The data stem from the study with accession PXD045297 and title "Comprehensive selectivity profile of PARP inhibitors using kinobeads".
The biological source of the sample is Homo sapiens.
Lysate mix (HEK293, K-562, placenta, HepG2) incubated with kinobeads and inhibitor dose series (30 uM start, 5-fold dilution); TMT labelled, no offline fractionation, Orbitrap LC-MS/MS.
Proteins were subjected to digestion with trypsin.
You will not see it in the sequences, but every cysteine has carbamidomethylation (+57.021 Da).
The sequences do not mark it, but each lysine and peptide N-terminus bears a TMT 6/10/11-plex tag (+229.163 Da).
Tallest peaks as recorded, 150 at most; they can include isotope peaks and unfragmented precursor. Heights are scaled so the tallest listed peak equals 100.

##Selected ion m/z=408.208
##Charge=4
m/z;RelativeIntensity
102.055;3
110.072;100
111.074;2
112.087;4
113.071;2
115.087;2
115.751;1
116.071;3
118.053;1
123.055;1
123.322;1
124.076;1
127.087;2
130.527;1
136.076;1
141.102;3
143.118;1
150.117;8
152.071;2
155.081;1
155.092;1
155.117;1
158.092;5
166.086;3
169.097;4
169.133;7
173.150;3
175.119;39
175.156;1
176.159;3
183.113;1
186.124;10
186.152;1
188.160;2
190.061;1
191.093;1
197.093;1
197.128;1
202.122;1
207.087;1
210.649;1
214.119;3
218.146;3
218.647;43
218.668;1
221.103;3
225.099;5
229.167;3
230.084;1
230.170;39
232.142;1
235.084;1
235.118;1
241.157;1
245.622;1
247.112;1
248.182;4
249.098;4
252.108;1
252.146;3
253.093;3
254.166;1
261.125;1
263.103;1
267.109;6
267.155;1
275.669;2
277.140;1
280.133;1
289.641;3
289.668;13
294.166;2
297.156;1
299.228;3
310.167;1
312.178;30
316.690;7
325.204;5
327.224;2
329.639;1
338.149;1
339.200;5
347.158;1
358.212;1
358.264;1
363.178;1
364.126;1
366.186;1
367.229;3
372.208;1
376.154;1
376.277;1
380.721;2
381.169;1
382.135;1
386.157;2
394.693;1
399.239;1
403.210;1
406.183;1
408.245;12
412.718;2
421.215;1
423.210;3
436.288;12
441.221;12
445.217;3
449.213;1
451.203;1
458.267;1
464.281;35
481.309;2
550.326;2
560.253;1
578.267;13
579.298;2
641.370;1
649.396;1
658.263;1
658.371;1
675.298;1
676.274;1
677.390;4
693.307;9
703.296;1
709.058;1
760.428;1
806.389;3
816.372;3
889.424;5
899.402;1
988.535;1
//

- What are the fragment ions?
  175.119 y1, 312.178 y2, 441.221 y3, 289.641 y4++, 693.307 y5, 347.158 y5++, 806.389 y6, 327.224 b1, 464.281 b2, 289.668 b3++, 677.390 b4, 339.200 b4++, 412.718 b5++, 158.092 y1-NH3, 294.166 y2-H2O, 423.210 y3-H2O, 675.298 y5-H2O, 676.274 y5-NH3, 338.149 y5-H2O++, 394.693 y6-H2O++, 889.424 y7-CH4SO, 760.428 b5-CH4SO, 988.535 b7-CH4SO, 299.228 a1, 436.288 a2, 550.326 a3, 649.396 a4, 186.124 internal NV-CO, 214.119 internal NV, 225.099 internal DH-CO, 247.112 internal VM[Oxidation], 249.098 internal HE-H2O, 252.108 internal HN, 253.093 internal DH, 261.125 internal M[Oxidation]I, 267.109 internal HE, 364.126 internal DHE-H2O, 376.154 internal M[Oxidation]ID, 382.135 internal DHE, 102.055 immonium E, 110.072 immonium H, 112.087 immonium R-NH3, 230.170 cleaved tag, 111.074 immonium H iso1

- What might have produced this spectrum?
  PHNVM[Oxidation]IDHEHR
P(correct): 99%
Alternatives: n/a